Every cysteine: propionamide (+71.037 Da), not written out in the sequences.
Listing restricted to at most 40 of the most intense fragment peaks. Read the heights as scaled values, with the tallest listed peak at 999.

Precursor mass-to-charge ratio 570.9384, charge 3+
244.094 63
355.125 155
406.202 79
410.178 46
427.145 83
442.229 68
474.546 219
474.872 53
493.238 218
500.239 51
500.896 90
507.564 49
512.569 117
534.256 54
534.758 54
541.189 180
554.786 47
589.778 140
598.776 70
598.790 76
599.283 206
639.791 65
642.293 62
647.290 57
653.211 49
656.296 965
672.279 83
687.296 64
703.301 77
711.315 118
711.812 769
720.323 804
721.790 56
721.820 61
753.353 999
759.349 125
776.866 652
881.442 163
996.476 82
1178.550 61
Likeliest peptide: SALQDEADKPYSSGSR
Estimated probability: 99%
Other candidates: none in contention
Chemical formula: C70H111N21O29
Calculated mass: 1709.7857 Da
Backbone bonds with an ion: 10 of 15
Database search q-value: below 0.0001
Protein: Protein piccolo (PCLO, Q9Y6V0)
Order not shown by the fragments: S1-A2, Q4-D5, S13-R16
What each peak is:
- internal-QD, 244.094
- y4, 406.202
- y5, 493.238
- y10++, 534.256
- y10++ isotope, 534.758
- y11-H2O++, 589.778
- y11++, 598.776
- y12-H2O++, 647.290
- y6, 656.296
- y13-H2O++, 711.315
- y13-NH3++, 711.812
- y13++, 720.323
- y7, 753.353
- y14++, 776.866
- y8, 881.442
- y9, 996.476
- y11-H2O, 1178.550

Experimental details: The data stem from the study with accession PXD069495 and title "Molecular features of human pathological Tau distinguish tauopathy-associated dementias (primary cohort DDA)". The sample was obtained from Homo sapiens. The sample: material: cerebral cortex; clinical group: chronic traumatic encephalopathy; extract: sarkosyl-insoluble fraction. The proteins were cleaved with trypsin. Which instrument? timsTOF Pro.